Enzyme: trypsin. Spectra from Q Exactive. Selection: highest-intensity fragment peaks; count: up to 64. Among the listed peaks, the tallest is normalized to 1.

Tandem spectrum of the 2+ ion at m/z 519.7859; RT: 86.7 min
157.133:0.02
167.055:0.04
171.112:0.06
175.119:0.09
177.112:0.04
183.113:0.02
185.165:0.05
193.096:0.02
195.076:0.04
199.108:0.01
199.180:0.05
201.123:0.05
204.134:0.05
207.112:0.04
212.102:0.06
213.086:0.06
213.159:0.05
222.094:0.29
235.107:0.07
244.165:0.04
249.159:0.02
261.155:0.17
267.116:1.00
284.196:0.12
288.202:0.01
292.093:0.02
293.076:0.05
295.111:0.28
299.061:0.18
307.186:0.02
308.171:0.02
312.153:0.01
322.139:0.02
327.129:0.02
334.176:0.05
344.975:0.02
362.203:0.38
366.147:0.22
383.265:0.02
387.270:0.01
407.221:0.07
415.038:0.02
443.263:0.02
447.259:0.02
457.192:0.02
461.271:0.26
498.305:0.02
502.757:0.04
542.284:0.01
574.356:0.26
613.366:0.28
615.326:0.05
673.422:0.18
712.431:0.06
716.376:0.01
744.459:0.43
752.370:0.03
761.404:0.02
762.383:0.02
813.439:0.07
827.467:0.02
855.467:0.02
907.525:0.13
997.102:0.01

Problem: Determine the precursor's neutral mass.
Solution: 1037.557 Da, found by subtracting 1.00728 from the m/z and multiplying the difference by 2.

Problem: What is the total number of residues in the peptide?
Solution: 10 amino acid residues.

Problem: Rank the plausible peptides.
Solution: {"MYAVIVTGGK": 0.99}

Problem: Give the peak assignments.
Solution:
  171.112 int AV
  183.113 int VT-H2O
  185.165 int VI-CO
  201.123 int VT
  204.134 y2
  207.112 int YA-CO
  213.159 int VI
  235.107 int YA
  261.155 y3
  267.116 a2
  284.196 int AVI
  295.111 b2
  334.176 int YAV
  362.203 y4
  366.147 b3
  383.265 int AVIV
  443.263 y5-H2O
  447.259 int YAVI
  461.271 y5
  574.356 y6
  673.422 y7
  744.459 y8
  907.525 y9